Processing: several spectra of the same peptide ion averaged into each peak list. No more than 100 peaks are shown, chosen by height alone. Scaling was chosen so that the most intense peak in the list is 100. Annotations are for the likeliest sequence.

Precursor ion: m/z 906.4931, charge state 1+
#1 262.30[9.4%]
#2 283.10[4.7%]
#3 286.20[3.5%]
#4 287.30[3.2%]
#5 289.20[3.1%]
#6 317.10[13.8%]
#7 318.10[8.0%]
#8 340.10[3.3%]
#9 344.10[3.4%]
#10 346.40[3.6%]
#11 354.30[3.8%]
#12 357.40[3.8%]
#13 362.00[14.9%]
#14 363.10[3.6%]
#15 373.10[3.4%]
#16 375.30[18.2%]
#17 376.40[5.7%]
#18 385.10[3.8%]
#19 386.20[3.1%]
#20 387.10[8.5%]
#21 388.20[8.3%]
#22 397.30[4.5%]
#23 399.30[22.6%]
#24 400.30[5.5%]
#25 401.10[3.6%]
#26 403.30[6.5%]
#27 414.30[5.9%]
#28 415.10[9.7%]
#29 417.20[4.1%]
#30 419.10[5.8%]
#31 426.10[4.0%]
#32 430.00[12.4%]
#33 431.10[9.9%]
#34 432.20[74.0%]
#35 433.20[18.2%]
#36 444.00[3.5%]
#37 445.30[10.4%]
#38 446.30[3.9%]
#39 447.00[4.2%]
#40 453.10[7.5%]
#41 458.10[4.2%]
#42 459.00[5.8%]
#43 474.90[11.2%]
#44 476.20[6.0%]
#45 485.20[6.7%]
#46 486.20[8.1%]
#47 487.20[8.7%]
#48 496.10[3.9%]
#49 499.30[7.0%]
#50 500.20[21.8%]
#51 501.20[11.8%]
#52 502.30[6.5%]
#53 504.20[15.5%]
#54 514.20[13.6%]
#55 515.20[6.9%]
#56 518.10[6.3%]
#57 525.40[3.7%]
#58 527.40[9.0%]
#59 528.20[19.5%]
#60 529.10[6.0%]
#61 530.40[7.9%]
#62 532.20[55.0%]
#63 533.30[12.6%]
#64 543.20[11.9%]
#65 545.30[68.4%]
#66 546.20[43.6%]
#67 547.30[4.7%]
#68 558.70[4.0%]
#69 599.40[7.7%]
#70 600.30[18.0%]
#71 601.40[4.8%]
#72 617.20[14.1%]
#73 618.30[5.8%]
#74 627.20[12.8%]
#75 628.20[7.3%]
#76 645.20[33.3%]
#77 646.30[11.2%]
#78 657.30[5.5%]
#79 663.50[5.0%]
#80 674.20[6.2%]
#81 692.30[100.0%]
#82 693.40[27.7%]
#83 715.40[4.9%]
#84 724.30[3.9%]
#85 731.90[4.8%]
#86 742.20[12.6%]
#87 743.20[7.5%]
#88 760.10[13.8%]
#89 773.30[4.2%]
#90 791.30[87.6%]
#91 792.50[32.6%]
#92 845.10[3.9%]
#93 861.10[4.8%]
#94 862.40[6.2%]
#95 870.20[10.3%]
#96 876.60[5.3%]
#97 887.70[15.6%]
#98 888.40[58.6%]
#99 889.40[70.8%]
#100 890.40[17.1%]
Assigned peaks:
ion	m/z
b3+	362.00
b3+ isotope	363.10
y4+	432.20
y4+ isotope	433.20
a5+	504.20
b5-H2O+	514.20
b5+	532.20
b5+ isotope	533.30
y5+	545.30
a6+	617.20
b6-H2O+	627.20
b6+	645.20
b6+ isotope	646.30
y6+	692.30
y6+ isotope	693.40
b7-H2O+	742.20
b7-H2O+ isotope	743.20
b7+	760.10
y7+	791.30
precursor-H2O+	888.40
precursor-NH3+	889.40
First choice: DVFLGLDK
Conf.: firm, 99%
Intensity explained: 53%
Order not shown by the fragments: none

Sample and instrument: Sample species: Escherichia coli. Fragment ions were generated by CID. Fragment tolerance: 0.5 m/z.